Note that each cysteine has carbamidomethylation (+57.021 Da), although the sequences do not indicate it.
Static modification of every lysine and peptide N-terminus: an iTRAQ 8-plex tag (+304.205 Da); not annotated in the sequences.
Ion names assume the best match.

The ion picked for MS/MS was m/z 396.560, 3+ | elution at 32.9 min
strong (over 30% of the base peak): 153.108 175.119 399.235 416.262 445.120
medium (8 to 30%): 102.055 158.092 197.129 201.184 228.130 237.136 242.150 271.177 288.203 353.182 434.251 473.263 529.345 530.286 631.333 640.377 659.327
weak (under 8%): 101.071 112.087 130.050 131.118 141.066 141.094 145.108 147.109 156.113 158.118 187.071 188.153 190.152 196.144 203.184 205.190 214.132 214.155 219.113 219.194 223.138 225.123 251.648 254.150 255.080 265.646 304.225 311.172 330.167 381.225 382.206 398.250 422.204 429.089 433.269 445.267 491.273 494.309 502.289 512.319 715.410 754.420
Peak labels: no assignments
Candidate: unidentified
Measured neutral mass: 1186.658 Da

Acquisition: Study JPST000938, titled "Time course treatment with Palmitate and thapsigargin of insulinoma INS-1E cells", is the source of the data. Material from Rattus rattus was analysed. The digesting enzyme was trypsin. How were the spectra acquired? On LTQ Orbitrap Velos, using HCD.